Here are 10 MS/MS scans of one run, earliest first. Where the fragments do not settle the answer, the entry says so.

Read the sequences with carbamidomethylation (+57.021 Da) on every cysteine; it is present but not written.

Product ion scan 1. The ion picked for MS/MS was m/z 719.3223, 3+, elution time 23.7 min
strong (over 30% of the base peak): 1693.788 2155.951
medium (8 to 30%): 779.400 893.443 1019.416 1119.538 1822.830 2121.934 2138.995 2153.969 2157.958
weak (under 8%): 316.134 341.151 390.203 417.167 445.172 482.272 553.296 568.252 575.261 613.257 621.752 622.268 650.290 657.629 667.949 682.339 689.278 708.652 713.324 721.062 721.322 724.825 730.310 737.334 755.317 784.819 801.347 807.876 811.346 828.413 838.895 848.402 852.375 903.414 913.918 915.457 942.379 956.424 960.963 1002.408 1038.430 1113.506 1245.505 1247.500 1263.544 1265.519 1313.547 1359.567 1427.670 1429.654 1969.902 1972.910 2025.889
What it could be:
  EGFEPDHPQPENPEAVHNL - probable, 90%
Theoretical neutral mass: 2154.9607 Da; Explained intensity: 57%; Cleavages seen: 8 of 18; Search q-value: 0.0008
What each peak is: 316.134 -> b_3-H2O, 390.203 -> y_7^2+, 445.172 -> b_4-H2O, 482.272 -> y_4, 682.339 -> y_6, 689.278 -> b_12^2+, 713.324 -> precursor-H2O^3+, 779.400 -> y_7, 838.895 -> y_15-NH3^2+, 893.443 -> y_8, 903.414 -> y_16-NH3^2+, 1019.416 -> b_9-H2O, 1119.538 -> y_10, 1245.505 -> b_11-H2O, 1263.544 -> b_11, 1359.567 -> b_12-H2O, 1693.788 -> y_15, 1822.830 -> y_16, 1969.902 -> y_17, 2155.951 -> precursor

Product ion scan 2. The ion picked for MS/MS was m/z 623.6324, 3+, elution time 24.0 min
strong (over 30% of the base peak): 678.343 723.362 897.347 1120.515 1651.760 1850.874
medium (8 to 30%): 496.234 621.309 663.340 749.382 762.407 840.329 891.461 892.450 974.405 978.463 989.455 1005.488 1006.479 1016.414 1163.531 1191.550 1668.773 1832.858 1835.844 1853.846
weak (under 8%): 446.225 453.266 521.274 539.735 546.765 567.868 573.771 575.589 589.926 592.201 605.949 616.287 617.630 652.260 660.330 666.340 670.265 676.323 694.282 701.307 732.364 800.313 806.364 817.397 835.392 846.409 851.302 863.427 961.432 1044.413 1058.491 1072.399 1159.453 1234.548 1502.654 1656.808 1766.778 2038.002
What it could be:
  TVIHPDVEDNAGTMELK - probable, 90%
Theoretical neutral mass: 1867.8986 Da; Explained intensity: 45%; Cleavages seen: 7 of 16; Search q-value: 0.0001
What each peak is: 446.225 -> b_8^2+, 616.287 -> b_12-NH3^2+, 617.630 -> precursor-H2O^3+, 660.330 -> y_6-H2O, 663.340 -> b_6, 670.265 -> PDVEDN internal, 678.343 -> y_6, 701.307 -> y_13-NH3^2+, 732.364 -> y_7-NH3, 749.382 -> y_7, 762.407 -> b_7, 846.409 -> y_8-NH3, 863.427 -> y_8, 891.461 -> b_8, 961.432 -> y_9-NH3, 978.463 -> y_9, 1006.479 -> b_9, 1120.515 -> b_10, 1191.550 -> b_11, 1651.760 -> y_15-NH3, 1668.773 -> y_15

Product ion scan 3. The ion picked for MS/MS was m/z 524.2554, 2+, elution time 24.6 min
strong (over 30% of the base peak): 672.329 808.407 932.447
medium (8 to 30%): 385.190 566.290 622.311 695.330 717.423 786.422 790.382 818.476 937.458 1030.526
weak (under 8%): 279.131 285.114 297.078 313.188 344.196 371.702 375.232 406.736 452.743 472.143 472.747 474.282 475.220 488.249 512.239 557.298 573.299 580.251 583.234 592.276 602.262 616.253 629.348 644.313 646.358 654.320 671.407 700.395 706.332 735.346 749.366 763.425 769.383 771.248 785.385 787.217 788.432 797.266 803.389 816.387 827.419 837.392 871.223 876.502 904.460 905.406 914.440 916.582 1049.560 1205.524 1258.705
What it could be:
  SPKPDFPYP - favoured, 80%
What each peak is: 279.131 -> y_2, 313.188 -> b_3, 385.190 -> b_7^2+, 488.249 -> KPDF internal, 654.320 -> b_6-H2O, 672.329 -> b_6, 735.346 -> y_6, 769.383 -> b_7, 914.440 -> b_8-H2O, 932.447 -> b_8

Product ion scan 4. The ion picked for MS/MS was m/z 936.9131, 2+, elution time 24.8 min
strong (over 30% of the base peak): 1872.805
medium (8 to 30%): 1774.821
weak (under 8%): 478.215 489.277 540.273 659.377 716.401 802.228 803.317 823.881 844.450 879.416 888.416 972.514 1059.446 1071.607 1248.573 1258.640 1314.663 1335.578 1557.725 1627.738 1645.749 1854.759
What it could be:
  FS(+79.97)DEGGEVQQGGINVTR - favoured, 80%
What each peak is: 489.277 -> y_4, 659.377 -> y_6, 716.401 -> y_7, 802.228 -> b_7, 803.317 -> b_8-H3PO4, 844.450 -> y_8, 972.514 -> y_9, 1059.446 -> b_10-H3PO4, 1071.607 -> y_10, 1314.663 -> y_13, 1627.738 -> y_16-H3PO4, 1872.805 -> precursor

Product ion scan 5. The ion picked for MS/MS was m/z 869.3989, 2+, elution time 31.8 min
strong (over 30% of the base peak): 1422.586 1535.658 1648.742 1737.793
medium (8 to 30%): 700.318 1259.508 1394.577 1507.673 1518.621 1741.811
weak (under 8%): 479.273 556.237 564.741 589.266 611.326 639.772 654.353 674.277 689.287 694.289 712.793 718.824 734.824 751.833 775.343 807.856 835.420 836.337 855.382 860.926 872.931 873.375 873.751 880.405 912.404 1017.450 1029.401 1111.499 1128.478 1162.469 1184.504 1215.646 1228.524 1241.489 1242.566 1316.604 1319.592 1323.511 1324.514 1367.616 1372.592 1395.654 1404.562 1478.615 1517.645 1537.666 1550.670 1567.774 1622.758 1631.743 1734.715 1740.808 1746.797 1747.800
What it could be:
  VAGDKNDPDSEMYLIA - secure, 99%
Theoretical neutral mass: 1736.7927 Da; Explained intensity: 78%; Cleavages seen: 8 of 15; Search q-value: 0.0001
What each peak is: 556.237 -> b_11-NH3^2+, 564.741 -> b_11^2+, 700.318 -> b_7, 775.343 -> y_14-H2O^2+, 912.404 -> b_9, 1128.478 -> b_11, 1241.489 -> b_12-H2O, 1259.508 -> b_12, 1394.577 -> a_13, 1395.654 -> y_12, 1404.562 -> b_13-H2O, 1422.586 -> b_13, 1507.673 -> a_14, 1517.645 -> b_14-H2O, 1518.621 -> b_14-NH3, 1535.658 -> b_14, 1550.670 -> y_14-NH3, 1631.743 -> b_15-NH3, 1648.742 -> b_15, 1737.793 -> precursor

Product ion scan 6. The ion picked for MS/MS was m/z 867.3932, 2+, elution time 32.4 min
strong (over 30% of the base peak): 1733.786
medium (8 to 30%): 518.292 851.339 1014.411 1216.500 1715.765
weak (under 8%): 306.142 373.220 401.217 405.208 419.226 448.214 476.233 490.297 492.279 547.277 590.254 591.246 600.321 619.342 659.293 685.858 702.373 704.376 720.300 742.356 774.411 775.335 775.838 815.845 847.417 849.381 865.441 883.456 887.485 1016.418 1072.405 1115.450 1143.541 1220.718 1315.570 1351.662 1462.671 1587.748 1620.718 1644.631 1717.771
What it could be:
  LASFVTTYMEDEAEK - secure, 99%
Theoretical neutral mass: 1732.7866 Da; Explained intensity: 79%; Cleavages seen: 10 of 14; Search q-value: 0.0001
What each peak is: 306.142 -> ASF internal, 401.217 -> b_4-H2O, 405.208 -> ASFV internal, 419.226 -> b_4, 476.233 -> y_4, 490.297 -> a_5, 518.292 -> b_5, 619.342 -> b_6, 702.373 -> b_7-H2O, 720.300 -> y_6, 775.335 -> y_13^2+, 851.339 -> y_7, 865.441 -> b_8-H2O, 883.456 -> b_8, 1014.411 -> y_8, 1115.450 -> y_9, 1143.541 -> b_10, 1216.500 -> y_10, 1315.570 -> y_11, 1620.718 -> y_14, 1733.786 -> precursor

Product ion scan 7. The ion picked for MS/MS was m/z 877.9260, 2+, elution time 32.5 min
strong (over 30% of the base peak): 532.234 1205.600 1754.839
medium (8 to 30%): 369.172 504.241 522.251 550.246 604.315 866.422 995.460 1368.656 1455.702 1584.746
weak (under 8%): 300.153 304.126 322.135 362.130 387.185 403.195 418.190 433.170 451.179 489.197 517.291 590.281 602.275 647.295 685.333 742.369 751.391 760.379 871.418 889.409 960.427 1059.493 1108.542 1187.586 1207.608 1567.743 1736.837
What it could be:
  AVESYPLEDFSAEAVK - secure, 99%
Theoretical neutral mass: 1753.8410 Da; Explained intensity: 88%; Cleavages seen: 10 of 15; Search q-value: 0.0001
What each peak is: 300.153 -> b_3, 369.172 -> b_4-H2O, 387.185 -> b_4, 517.291 -> y_5, 522.251 -> a_5, 532.234 -> b_5-H2O, 550.246 -> b_5, 602.275 -> PLEDF internal, 604.315 -> y_6, 647.295 -> b_6, 742.369 -> b_7-H2O, 751.391 -> y_7, 760.379 -> b_7, 866.422 -> y_8, 871.418 -> b_8-H2O, 889.409 -> b_8, 995.460 -> y_9, 1108.542 -> y_10, 1187.586 -> y_11-H2O, 1205.600 -> y_11, 1368.656 -> y_12, 1455.702 -> y_13, 1584.746 -> y_14, 1754.839 -> precursor

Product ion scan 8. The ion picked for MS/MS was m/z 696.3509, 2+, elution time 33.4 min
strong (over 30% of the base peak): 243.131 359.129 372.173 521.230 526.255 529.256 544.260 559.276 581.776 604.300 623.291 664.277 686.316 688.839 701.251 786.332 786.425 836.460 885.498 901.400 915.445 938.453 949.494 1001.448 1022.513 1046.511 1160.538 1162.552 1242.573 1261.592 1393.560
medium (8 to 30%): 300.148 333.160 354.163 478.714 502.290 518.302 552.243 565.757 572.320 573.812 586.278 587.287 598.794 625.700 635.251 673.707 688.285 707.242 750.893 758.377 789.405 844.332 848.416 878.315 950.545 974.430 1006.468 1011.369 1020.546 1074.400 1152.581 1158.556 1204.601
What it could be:
  EIEANFDKVDVL - uncertain, 60%
What each peak is: 243.131 -> b_2, 354.163 -> b_3-H2O, 372.173 -> b_3, 686.316 -> b_6-H2O, 949.494 -> y_8, 1020.546 -> y_9, 1046.511 -> b_9, 1242.573 -> b_11-H2O

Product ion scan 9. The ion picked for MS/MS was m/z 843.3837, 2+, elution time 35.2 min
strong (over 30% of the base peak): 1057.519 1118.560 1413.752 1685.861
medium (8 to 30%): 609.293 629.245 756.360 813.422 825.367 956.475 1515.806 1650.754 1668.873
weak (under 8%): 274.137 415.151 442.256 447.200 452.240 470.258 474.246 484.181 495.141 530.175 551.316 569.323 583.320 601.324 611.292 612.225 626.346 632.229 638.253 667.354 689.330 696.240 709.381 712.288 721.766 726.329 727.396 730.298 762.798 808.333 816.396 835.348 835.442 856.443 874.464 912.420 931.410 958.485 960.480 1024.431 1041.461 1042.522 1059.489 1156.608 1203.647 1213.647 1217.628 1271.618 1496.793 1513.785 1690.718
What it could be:
  DNNADVTISFPNLEH - probable, 90%
Theoretical neutral mass: 1684.7693 Da; Explained intensity: 23%; Cleavages seen: 6 of 14; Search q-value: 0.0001
What each peak is: 415.151 -> b_4, 530.175 -> b_5, 609.293 -> y_5, 612.225 -> b_6-NH3, 629.245 -> b_6, 712.288 -> b_7-H2O, 730.298 -> b_7, 756.360 -> y_6, 825.367 -> b_8-H2O, 956.475 -> y_8, 1057.519 -> y_9, 1271.618 -> y_11

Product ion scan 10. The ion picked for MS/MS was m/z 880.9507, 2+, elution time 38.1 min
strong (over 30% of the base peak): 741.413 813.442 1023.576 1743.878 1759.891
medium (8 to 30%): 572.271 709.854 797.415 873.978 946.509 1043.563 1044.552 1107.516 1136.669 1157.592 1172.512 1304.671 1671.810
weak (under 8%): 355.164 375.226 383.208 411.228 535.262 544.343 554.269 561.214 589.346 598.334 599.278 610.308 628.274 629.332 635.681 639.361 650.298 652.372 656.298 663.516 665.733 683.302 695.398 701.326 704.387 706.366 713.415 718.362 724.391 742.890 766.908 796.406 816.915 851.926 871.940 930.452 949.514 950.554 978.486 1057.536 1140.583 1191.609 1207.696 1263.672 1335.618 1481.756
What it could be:
  AGTLNFNPLEDTLLDK - secure, 99%
Theoretical neutral mass: 1759.8992 Da; Explained intensity: 15%; Cleavages seen: 9 of 15; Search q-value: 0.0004
What each peak is: 375.226 -> y_3, 589.346 -> y_5, 701.326 -> b_7-NH3, 704.387 -> y_6, 709.854 -> y_12^2+, 718.362 -> b_7, 816.915 -> y_14^2+, 871.940 -> precursor-H2O^2+, 946.509 -> y_8, 1043.563 -> y_9, 1057.536 -> b_10, 1140.583 -> y_10-NH3, 1157.592 -> y_10, 1304.671 -> y_11, 1481.756 -> b_14-H2O

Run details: organism=Periconia digitata. Recorded for this sample: strain: Y3 (CNCM I-4278); material: mycelium. The digest was prepared with trypsin. MS used: timsTOF Pro.